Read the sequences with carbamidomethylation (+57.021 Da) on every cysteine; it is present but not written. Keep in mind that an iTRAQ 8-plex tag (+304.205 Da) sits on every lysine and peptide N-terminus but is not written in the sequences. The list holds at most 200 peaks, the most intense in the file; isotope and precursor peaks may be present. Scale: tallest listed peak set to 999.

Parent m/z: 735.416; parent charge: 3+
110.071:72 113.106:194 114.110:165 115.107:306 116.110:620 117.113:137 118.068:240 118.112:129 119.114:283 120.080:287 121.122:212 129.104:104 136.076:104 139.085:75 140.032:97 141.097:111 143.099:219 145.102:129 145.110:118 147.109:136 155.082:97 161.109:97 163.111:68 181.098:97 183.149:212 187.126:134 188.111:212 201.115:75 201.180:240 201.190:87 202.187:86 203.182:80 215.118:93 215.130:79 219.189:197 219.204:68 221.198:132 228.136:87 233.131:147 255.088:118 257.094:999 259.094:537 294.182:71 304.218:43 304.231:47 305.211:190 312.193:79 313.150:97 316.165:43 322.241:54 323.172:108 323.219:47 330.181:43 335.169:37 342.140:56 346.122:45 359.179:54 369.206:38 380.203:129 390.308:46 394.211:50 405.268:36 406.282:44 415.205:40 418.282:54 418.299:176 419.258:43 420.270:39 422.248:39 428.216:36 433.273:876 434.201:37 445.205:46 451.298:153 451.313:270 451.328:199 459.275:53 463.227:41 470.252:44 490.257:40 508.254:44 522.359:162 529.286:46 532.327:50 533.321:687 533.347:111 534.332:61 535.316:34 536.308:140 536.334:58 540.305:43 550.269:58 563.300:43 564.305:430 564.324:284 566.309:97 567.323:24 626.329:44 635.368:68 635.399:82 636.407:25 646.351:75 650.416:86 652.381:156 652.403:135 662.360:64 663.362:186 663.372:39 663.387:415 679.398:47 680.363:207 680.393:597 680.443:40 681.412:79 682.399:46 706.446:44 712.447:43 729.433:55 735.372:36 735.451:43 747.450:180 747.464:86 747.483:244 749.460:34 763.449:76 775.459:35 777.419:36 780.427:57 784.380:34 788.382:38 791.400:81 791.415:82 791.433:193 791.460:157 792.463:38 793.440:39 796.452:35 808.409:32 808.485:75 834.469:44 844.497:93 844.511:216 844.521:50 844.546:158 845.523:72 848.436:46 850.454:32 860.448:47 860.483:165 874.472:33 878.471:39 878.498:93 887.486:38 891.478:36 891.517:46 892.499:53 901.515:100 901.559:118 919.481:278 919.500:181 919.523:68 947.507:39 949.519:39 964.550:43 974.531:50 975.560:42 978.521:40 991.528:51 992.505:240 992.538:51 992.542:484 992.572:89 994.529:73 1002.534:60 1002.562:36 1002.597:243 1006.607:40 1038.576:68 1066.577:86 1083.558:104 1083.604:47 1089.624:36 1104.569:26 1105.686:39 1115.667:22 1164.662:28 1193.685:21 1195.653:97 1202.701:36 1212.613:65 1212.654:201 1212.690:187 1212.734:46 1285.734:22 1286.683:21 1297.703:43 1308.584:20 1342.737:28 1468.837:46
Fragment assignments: b2 at 533.321 | tag reporter at 116.110 | b3 at 680.393 | b6 at 992.542 | tag reporter at 115.107 | tag reporter at 119.114 | y1 at 451.313 | y7 at 1002.597 | y5 at 844.511 | tag reporter at 121.122 | tag reporter at 113.106 | cleaved tag at 305.211 | b1 at 418.299 | tag reporter at 114.110 | b5-H2O at 860.483 | y2 at 522.359 | tag reporter at 117.113 | a3 at 652.403 | tag reporter at 118.112 | y6 at 901.559 | PPQ internal at 323.172 | PTN internal at 313.150 | b5 at 878.498 | y3 at 650.416 | y4 at 747.464 | PIT internal at 312.193 | PIT-H2O internal at 294.182 | prec-H2O^3 at 729.433 | PPQA internal at 394.211 | b6-H2O at 974.531 | y9 at 1212.734 | a1 at 390.308 | a6 at 964.550 | b10-H2O at 1342.737 | y8 at 1115.667 | b9-H2O at 1285.734 | b9-NH3 at 1286.683
Peptide: LDFPTNPITGPPQAK [0.99]
PTMs: only the fixed ones
Molecular formula: C87[13C]14H162N24[15N]2O28
Monoisotopic mass: 2203.2462 Da
Intensity explained: 29%
Bonds covered: 13 of 14
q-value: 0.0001
Observed mass: 2203.226 Da
Residues the ladder does not order: P4-T5

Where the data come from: Sample source (organism): Arachis hypogaea. Experimental condition: run type: fraction series; material: shell; extract: high-pH reversed-phase peptide fraction; itraq channels: mixed treatment conditions. Protein cleavage by trypsin. The spectra were recorded on TripleTOF 5600.